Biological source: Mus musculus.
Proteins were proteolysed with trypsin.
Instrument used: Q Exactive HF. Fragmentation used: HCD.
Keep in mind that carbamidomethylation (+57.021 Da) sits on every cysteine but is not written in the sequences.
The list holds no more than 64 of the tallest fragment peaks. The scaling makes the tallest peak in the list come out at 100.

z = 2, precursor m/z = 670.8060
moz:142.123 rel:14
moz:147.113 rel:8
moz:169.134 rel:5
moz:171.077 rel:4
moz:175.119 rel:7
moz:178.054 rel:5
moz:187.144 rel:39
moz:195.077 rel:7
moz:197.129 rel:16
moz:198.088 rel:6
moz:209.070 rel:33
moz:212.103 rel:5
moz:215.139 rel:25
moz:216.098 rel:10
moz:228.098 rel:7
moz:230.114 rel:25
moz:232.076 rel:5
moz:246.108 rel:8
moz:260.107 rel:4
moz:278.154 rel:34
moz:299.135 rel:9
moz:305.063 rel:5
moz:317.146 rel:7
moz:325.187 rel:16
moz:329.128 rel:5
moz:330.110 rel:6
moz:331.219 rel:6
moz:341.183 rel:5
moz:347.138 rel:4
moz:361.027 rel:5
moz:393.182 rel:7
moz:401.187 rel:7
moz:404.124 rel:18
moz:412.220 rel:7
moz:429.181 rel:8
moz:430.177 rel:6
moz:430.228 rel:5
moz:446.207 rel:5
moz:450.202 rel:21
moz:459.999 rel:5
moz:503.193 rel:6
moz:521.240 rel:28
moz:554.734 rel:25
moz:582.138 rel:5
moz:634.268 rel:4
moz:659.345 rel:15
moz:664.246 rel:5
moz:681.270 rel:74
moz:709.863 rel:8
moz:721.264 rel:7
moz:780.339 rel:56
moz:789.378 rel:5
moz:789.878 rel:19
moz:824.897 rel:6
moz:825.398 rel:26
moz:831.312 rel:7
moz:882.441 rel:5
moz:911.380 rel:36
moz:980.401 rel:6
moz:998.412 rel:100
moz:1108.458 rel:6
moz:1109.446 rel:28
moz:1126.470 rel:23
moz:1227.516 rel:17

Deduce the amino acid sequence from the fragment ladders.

For precursor m/z 670.8060 and charge 2+: neutral mass 1339.597 Da.

y ladder from the C-terminus, baseline water + proton = 19.018:
y1 147.113: +128.095 = K
y2 278.154: +131.041 = M
y3 393.182: +115.028 = D
y4 450.202: +57.020 = G
y5 521.240: +71.038 = A
y6 681.270: +160.030 = C(+57.02)
y7 780.339: +99.069 = V
y8 911.380: +131.041 = M
y9 998.412: +87.032 = S
y10 1126.470: +128.058 = Q
y11 1227.516: +101.046 = T
How far from the last y ion to MH+? 113.09 = L/I

Beginning at a proton (1.007), read the b ions from the N-terminus:
b2 215.139: +214.132 = a gap that may be L/I + T (this step gives no order)
b4 430.228: +215.089 = a gap that may be N + T, or Q + S (this step gives no order)

Result: ITQSMVCAGDMK, 1339.593 Da (calculated). The mass differences alone cannot distinguish L from I.

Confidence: secure, 99%
Peak identities: y1 (147.113) | y2 (278.154) | y3 (393.182) | y4 (450.202) | y5 (521.240) | y6 (681.270) | y7 (780.339) | y8 (911.380) | y9 (998.412) | y10 (1126.470) | y11 (1227.516) | b2 (215.139) | b4 (430.228) | y6-NH3 (664.246) | y9-H2O (980.401) | y10-H2O (1108.458) | y10-NH3 (1109.446) | y10-H2O²⁺ (554.734) | b2-H2O (197.129) | b3-H2O (325.187) | b4-H2O (412.220) | a2 (187.144) | int. QS-H2O (198.088) | int. TQ-H2O (212.103) | int. QS (216.098) | int. TQ (230.114) | int. CA (232.076) | int. VC (260.107) | int. TQS-H2O (299.135) | int. TQS (317.146) | int. QSM-H2O (329.128) | int. QSM (347.138) | int. CAGD (404.124) | int. QSMV (446.207)